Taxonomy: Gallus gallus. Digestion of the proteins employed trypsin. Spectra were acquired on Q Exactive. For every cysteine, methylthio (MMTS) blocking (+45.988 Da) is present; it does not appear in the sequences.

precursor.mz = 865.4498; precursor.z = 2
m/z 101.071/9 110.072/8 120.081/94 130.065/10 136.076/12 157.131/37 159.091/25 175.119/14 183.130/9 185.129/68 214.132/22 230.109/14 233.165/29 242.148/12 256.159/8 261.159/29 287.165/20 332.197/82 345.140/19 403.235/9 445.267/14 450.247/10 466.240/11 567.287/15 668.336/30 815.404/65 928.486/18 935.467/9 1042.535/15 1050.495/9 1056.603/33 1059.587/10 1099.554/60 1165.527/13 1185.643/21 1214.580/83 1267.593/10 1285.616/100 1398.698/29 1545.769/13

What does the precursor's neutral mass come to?
1728.885 Da, where the mass equals 2 times (m/z − 1.00728).

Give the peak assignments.
- 175.119: y1 +R
- 466.240: y4 +GFS
- 567.287: y5 +T
- 668.336: y6 +T
- 815.404: y7 +F
- 928.486: y8 +I
- 1042.535: y9 +N
- 1099.554: y10 +G
- 1214.580: y11 +D
- 1285.616: y12 +A
- 1398.698: y13 +L
- 1545.769: y14 +F
- 185.129: b2 +AI
- 332.197: b3 +F
- 157.131: a2
- 233.165: int IF-CO
- 261.159: int IF
- 120.081: F immonium

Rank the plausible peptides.
AIFLADGNIFTTGFSR
ID confidence: 0.99
Could also be: none in contention